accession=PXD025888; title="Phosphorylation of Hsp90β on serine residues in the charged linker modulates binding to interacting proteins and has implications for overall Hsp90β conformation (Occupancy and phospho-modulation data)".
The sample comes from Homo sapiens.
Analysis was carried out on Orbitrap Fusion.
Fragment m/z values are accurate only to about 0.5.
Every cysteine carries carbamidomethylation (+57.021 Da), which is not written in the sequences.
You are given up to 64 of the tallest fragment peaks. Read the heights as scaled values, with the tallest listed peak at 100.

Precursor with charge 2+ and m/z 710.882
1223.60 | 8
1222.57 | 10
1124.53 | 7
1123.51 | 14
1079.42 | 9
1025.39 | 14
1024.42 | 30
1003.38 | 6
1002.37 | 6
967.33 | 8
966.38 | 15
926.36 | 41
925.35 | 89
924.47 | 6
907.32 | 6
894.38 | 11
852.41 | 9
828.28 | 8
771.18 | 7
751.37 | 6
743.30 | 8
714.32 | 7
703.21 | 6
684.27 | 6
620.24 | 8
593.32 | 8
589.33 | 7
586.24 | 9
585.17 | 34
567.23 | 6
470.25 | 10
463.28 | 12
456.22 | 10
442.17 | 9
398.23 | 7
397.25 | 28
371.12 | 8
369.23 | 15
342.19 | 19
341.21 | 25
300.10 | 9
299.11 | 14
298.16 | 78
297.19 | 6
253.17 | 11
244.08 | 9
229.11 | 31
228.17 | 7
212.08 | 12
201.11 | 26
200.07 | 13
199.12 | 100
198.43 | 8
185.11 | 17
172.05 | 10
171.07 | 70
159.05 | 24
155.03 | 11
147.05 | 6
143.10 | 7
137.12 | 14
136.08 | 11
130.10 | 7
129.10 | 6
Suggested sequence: VVVVVPNEEDWK(+8.01) (99%)
Monoisotopic mass: 1419.7489 Da; Backbone bonds with an ion: 10 of 11; From protein: Heterogeneous nuclear ribonucleoprotein U-like protein 2 (HNRNPUL2, Q1KMD3); Location: 559-570
Peak identities: 199.12 (b2), 925.35 (y7), 298.16 (b3), 171.07 (a2), 926.36 (y7 iso1), 585.17 (y4), 1024.42 (y8), 397.25 (b4), 341.21 (y2), 159.05 (W immonium), 369.23 (a4), 1025.39 (y8 iso1), 1123.51 (y9), 137.12 (y1-H2O), 463.28 (y7++), 155.03 (y1), 1222.57 (y10), 456.22 (y3), 586.24 (y4 iso1), 1223.60 (y10 iso1), 593.32 (b6), 828.28 (y6), 714.32 (y5), 398.23 (b4 iso1), 1124.53 (y9 iso1), 907.32 (y7-H2O), 567.23 (y4-H2O)